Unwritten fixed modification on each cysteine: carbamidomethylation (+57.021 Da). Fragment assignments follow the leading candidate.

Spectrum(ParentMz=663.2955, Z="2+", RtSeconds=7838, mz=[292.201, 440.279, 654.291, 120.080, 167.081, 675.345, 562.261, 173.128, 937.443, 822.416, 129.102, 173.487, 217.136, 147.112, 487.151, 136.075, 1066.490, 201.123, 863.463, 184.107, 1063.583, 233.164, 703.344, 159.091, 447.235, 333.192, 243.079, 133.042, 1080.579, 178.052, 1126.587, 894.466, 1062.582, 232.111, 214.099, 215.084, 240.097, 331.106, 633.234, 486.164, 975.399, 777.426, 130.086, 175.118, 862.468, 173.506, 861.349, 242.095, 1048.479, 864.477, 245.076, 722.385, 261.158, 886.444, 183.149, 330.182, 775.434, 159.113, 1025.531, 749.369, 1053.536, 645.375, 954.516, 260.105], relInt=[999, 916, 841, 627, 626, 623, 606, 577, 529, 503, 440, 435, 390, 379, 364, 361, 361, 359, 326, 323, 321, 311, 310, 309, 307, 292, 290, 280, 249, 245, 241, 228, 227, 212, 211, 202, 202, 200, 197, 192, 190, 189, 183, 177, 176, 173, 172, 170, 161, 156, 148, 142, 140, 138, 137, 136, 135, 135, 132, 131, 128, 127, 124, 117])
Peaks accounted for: 120.080 imm F; 129.102 y_1-H2O; 130.086 y_1-NH3; 147.112 y_1; 159.091 imm W; 232.111 a_2; 242.095 b_2-H2O; 243.079 b_2-NH3; 260.105 b_2; 333.192 y_2; 447.235 y_3; 486.164 b_4-H2O; 487.151 b_4-NH3; 562.261 y_4; 633.234 b_5-H2O; 654.291 p-H2O^2+; 675.345 y_5; 822.416 y_6; 861.349 b_7-H2O; 937.443 y_7; 975.399 b_8-H2O; 1048.479 y_8-H2O; 1066.490 y_8
Candidate: QMEDFLDNWK (firm, 99%)
Mass error: +0.5 ppm | Matched intensity: 42% | Bonds covered: 8 of 9 | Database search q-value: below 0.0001 | From protein: E3 ubiquitin-protein ligase RNF213 (Rnf213, E9Q555) | Residues: 1641-1650 | Organism: Mus musculus | Measured neutral mass: 1324.576 Da

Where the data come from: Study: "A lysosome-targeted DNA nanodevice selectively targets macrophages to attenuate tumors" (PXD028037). Sample species: Mus musculus. Protein digestion was performed with trypsin. These are HCD spectra acquired on Orbitrap Fusion Lumos.